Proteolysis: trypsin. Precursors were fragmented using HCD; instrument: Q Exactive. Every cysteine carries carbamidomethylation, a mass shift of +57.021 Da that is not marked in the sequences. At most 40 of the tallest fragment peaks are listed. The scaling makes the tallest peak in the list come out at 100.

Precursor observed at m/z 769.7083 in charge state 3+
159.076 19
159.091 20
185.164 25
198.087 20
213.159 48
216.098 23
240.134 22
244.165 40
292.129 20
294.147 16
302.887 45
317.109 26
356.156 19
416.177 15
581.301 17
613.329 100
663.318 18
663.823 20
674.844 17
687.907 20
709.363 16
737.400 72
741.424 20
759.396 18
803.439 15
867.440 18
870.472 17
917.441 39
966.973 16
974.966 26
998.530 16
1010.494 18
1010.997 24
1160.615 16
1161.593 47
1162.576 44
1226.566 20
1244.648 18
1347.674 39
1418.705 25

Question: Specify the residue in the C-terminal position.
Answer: The residue is lysine (K).

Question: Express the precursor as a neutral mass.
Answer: A neutral mass of 2306.103 Da follows from (m/z − 1.00728) × 3.

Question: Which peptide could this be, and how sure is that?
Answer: ASQDVSTTVAWYQQ(+0.98)KPGQSPK
Probability: 0.85

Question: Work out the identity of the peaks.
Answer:
244.165  y2
613.329  y6
741.424  y7
870.472  y8
998.530  y9
1161.593  y10
581.301  y10^2
1347.674  y11
1418.705  y12
759.396  y13^2
1010.997  y18^2
159.076  b2
159.091  W immonium

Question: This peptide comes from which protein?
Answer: Immunoglobulin kappa chain variable 6-17 (Igkv6-17, P01633), residues 66 to 86.